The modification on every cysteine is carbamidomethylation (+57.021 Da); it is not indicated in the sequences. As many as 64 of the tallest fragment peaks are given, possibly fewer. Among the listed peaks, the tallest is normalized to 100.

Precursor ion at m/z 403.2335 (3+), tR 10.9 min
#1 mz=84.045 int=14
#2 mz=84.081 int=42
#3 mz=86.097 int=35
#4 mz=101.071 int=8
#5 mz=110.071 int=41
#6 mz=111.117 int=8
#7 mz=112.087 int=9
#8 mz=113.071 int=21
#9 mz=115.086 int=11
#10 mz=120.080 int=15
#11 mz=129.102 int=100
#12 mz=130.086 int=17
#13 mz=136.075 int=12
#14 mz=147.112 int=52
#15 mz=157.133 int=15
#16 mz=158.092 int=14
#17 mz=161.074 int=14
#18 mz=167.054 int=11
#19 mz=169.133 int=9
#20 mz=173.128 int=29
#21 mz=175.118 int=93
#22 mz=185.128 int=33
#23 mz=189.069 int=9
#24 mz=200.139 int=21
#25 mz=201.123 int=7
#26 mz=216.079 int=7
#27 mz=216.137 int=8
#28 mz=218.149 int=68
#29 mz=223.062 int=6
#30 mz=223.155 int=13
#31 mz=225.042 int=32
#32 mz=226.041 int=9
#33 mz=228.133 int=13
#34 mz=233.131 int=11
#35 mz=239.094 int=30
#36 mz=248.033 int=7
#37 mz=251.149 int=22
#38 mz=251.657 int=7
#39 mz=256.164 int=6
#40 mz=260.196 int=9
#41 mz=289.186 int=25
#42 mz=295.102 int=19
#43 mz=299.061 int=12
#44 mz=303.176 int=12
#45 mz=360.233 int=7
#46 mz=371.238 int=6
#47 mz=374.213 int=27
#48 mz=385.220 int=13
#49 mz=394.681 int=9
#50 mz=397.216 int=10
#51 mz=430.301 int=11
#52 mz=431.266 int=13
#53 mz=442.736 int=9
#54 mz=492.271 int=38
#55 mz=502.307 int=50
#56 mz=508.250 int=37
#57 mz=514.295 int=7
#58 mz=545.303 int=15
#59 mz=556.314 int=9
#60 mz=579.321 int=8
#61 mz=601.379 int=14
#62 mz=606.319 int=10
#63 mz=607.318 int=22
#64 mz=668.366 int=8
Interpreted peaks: 147.112 = y(1) +K | 360.233 = y(3) +GR | 431.266 = y(4) +A | 216.137 = y(4)++ | 502.307 = y(5) +A | 251.657 = y(5)++ | 601.379 = y(6) +V | 251.149 = b(2) +HI | 508.250 = b(4) +EQ | 607.318 = b(5) +V | 129.102 = y(1)-H2O | 130.086 = y(1)-NH3 | 223.155 = a(2) | 579.321 = a(5) | 84.045 = E-H2O immonium | 84.081 = K-NH3 immonium | 86.097 = L/I immonium | 101.071 = Q immonium | 110.071 = H immonium | 112.087 = R-NH3 immonium
Peptide candidates:
1) HIEQVVAAGRK - 99%
Modifications: none | Chemical formula: C52H90N18O15 | Monoisotopic mass: 1206.6833 Da | Mass error: -3.8 ppm | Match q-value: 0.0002 | Source protein: histidine kinase (NITMOv2_0173, A0A0K2G6N9) | Location: 598-608

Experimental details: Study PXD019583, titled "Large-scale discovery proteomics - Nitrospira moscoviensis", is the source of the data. The sample was prepared from Nitrospira moscoviensis. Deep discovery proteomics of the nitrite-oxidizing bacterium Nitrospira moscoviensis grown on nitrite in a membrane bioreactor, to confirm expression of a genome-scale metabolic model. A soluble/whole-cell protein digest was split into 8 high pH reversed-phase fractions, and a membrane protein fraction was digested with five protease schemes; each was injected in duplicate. Protease for the digest: trypsin. The instrument in this experiment was Q Exactive.